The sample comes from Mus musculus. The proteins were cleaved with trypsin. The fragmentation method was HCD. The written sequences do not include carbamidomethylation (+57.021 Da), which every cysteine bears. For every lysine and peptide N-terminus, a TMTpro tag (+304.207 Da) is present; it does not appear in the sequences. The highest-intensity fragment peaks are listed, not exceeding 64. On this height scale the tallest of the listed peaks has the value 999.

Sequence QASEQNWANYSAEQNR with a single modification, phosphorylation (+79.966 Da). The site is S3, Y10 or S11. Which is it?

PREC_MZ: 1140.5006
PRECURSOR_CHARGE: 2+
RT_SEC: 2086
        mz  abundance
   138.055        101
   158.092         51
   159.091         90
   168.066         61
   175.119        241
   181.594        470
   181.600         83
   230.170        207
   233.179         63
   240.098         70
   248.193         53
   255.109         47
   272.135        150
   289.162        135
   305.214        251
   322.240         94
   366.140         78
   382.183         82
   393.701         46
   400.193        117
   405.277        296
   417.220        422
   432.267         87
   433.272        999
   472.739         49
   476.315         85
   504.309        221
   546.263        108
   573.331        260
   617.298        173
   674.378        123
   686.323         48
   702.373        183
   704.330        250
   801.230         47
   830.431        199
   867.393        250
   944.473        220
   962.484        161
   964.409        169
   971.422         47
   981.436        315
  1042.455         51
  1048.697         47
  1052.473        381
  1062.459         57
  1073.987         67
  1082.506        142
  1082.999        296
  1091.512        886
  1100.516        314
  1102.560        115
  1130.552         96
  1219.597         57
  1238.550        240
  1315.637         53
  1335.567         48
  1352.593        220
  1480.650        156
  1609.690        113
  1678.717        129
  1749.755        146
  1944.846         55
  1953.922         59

Fits S3, not Y10: y7 at 867.393, y8 at 981.436 and y9 at 1052.473. Take y7 at 867.393, y8 at 981.436 and y9 at 1052.473: this evidence fits S3 and not S11. Modified at S3: QAS[Phospho]EQNWANYSAEQNR.

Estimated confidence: confident, 99%
Fragment matches: b1 433.272, parent-H3PO4^2 1091.512, y3 417.220, y9 1052.473, y8 981.436, a1 405.277, b3-H3PO4 573.331, tag ion 305.214, y7 867.393, y6 704.330, y1 175.119, y10 1238.550, b2 504.309, b6-H3PO4 944.473, y11 1352.593, b5-H3PO4 830.431, b4-H3PO4 702.373, y5 617.298, y8-NH3 964.409, y12 1480.650, y2-NH3 272.135, y15-H3PO4 1749.755, y2 289.162, y14-H3PO4 1678.717, y3-NH3 400.193, y13 1609.690, y4 546.263, b7-H3PO4 1130.552, imm(W) 159.091, a2 476.315, b9-H3PO4 1315.637, y1-NH3 158.092, b6 1042.455, y6-H2O 686.323, y11-NH3 1335.567